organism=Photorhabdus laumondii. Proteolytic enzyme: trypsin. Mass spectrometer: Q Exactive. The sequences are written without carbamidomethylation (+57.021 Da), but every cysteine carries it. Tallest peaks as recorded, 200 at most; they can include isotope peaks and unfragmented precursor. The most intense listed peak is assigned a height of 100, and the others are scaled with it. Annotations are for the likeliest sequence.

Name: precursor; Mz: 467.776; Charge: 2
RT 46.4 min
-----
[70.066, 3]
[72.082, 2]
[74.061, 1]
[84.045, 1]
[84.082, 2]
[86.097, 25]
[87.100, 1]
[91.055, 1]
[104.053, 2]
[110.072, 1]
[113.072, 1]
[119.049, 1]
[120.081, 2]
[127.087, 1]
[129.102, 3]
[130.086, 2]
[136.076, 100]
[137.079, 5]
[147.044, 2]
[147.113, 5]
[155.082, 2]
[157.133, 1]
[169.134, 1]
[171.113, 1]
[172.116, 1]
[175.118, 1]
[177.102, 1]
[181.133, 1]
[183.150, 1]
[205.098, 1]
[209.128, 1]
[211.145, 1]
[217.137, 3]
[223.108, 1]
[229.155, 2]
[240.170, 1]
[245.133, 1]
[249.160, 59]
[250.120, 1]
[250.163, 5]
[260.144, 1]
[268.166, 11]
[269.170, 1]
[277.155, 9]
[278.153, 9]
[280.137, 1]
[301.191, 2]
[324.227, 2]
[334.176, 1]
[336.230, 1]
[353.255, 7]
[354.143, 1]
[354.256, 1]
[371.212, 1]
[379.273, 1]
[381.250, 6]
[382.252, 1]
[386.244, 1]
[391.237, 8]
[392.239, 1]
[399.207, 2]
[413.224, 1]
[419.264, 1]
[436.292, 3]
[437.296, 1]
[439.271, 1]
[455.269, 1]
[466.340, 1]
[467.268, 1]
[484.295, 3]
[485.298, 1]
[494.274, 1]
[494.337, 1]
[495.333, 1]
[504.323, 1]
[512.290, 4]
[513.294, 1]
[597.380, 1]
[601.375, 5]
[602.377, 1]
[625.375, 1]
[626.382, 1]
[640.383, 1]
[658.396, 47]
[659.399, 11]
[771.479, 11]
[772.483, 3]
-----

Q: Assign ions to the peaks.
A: 147.11 = y1 +K | 278.15 = y2 +M | 391.24 = y3 +L | 504.32 = y4 +L | 601.38 = y5 +P | 301.19 = y5++ | 658.40 = y6 +G | 771.48 = y7 +L | 386.24 = y7++ | 277.16 = b2 +YL | 334.18 = b3 +G | 129.10 = y1-H2O | 130.09 = y1-NH3 | 260.14 = y2-H2O | 249.16 = a2 | 127.09 = internal GP-CO | 155.08 = internal GP | 171.11 = internal LG | 183.15 = internal PL-CO | 211.15 = internal PL | 217.14 = internal LM-CO | 245.13 = internal LM | 268.17 = internal LGP | 324.23 = internal PLL | 381.25 = internal LGPL | 455.27 = internal PLLM | 70.07 = immonium P | 84.08 = immonium K-NH3 | 86.10 = immonium L/I | 104.05 = immonium M | 136.08 = immonium Y | 87.10 = immonium L/I iso1 | 137.08 = immonium Y iso1 | 250.16 = a2 iso1 | 269.17 = internal LGP iso1 | 382.25 = internal LGPL iso1 | 392.24 = y3 iso1 | 602.38 = y5 iso1 | 659.40 = y6 iso1 | 772.48 = y7 iso1

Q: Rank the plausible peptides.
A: YLGPLLMK
Reliability: near certain, 99%

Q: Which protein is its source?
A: Purine nucleoside phosphoramidase (hinT, A0A6L9JI19), residues 109 to 116.

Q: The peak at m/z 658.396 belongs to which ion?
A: The ion y6 gives the peak at m/z 658.396; it corresponds to the last 6 residues (GPLLMK), charge 1+.

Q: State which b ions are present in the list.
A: b2 and b3.